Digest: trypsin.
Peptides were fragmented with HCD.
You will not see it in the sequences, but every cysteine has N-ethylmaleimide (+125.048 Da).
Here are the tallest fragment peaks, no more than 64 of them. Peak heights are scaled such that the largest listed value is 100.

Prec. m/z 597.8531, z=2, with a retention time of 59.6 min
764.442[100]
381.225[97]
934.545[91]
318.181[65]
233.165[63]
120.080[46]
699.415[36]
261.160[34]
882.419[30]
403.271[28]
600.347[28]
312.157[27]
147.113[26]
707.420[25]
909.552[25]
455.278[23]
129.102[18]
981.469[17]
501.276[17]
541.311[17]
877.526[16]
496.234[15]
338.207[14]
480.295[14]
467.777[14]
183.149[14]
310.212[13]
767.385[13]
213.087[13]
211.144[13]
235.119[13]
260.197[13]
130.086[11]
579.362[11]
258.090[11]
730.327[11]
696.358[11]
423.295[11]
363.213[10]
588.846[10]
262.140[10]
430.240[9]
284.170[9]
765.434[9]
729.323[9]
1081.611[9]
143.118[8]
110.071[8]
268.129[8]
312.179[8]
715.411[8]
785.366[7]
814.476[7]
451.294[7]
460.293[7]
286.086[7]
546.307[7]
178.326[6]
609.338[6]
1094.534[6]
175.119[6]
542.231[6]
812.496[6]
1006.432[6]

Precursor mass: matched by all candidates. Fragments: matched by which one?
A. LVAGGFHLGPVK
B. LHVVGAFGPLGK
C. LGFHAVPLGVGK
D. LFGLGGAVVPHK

Option D, LFGLGGAVVPHK.

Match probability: 99%
What each peak is:
immonium H 110.071
immonium F 120.080
y(1)-H2O 129.102
y(1)-NH3 130.086
y(1) 147.113
a(2) 233.165
int PH 235.119
b(2) 261.160
y(2) 284.170
b(3) 318.181
y(3)-H2O 363.213
y(3) 381.225
y(10)^2 467.777
y(4) 480.295
y(11)^2 541.311
y(5) 579.362
p-H2O^2 588.846
y(7) 707.420
b(8) 715.411
y(8) 764.442
b(9) 814.476
y(9) 877.526
y(10) 934.545
y(11) 1081.611